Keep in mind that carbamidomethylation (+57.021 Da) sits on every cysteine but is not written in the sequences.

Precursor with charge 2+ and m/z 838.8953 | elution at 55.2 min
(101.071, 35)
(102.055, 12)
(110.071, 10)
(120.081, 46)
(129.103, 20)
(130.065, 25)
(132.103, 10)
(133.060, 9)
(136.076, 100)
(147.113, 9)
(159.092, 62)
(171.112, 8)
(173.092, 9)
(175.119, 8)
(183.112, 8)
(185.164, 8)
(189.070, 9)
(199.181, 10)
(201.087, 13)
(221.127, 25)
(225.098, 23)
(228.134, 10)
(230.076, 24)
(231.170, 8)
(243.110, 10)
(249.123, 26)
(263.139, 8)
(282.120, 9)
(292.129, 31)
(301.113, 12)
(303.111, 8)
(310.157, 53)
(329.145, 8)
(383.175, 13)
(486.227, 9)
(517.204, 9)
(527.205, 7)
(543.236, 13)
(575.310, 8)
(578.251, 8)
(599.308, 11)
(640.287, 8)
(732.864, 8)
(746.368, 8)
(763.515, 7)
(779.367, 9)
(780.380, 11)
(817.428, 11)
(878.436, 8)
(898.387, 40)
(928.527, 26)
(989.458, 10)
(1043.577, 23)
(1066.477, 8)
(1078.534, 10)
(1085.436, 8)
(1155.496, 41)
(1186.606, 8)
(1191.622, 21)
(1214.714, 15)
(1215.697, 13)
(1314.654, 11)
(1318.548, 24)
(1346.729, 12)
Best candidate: SHGMNLGSNWAYQVL [high, 99%]
PTMs: none
Formula: C74H109N21O22S
Calculated mass: 1675.7777 Da
Precursor error: -1.0 ppm
Share of listed intensity explained: 36%
Bond coverage: 9 of 14
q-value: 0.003
Protein: Endo-1,4-beta-xylanase (xynA, E0YL13)
Residues: 183-197
Protein's organism: Bacillus amyloliquefaciens
Residues whose order the peaks leave open: S1-H2, M4-N5, G7-N9, W10-A11
Interpreted peaks: y1 at 132.103, y2 at 231.170, b2 at 225.098, b3 at 282.120, b5 at 527.205, b6 at 640.287, b9 at 898.387, b11 at 1155.496, b11(2+) at 578.251, b12 at 1318.548, internal-GMN at 303.111, imm(Q) at 101.071, imm(H) at 110.071, imm(Y) at 136.076, imm(W) at 159.092

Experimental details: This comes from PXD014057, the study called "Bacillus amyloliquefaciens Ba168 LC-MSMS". Sampled organism(s): Bacillus amyloliquefaciens. The sample: strain: Ba168 (CGMCC 6462); material: culture supernatant proteins; medium: inorganic nitrogen medium (glucose, ammonium sulfate); time: 72 h; extract: ammonium sulfate precipitate, tryptic digest. The protease used was trypsin. Note that the instrument was Q Exactive.